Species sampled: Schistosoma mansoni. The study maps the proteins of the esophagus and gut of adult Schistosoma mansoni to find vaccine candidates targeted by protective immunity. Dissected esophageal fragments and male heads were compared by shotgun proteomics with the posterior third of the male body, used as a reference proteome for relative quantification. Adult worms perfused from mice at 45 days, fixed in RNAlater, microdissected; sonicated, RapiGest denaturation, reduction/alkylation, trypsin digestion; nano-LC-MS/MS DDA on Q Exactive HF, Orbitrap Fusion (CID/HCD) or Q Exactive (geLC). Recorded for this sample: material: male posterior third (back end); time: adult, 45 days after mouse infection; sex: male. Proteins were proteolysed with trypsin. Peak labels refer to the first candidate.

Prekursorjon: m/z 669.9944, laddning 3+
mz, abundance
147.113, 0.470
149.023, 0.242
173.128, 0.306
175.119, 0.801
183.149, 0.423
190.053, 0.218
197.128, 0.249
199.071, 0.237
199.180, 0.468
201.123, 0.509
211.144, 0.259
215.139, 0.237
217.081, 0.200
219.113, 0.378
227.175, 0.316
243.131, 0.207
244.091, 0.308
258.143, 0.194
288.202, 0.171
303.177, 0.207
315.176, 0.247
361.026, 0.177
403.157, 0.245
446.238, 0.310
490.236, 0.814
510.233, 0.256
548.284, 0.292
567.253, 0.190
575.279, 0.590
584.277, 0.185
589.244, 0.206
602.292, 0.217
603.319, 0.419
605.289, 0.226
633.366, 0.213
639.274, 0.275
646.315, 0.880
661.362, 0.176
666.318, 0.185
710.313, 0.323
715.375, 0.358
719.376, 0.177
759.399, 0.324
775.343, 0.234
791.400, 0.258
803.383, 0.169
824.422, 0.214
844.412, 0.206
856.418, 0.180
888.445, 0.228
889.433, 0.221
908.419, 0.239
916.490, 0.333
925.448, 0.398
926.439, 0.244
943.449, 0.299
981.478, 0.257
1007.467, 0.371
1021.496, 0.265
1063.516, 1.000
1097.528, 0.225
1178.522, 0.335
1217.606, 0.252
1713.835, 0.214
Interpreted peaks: y1 +R at 175.119; y4 +TSM[+15.9949] at 510.233; y5 +E at 639.274; y6 +A at 710.313; b8 at 856.418; b9 +S at 943.449; y4-CH4SO at 446.238; y5-CH4SO at 575.279; y6-CH4SO at 646.315; y7-CH4SO at 759.399; y8-CH4SO at 888.445; b11-H2O²⁺ at 584.277; b15-H2O²⁺ at 791.400; b17-H2O²⁺ at 908.419
Suggested sequence: KDLENANASLELAETSM[+15.9949]R
Est. probability: 0.90
Calculated monoisotopic mass: 2006.9579 Da
Intensity explained: 26%
Cleavages seen: 6 of 17
Precursor neutral mass: 2006.961 Da
Order not shown by the fragments: K1-A8, L10-L12, T15-M17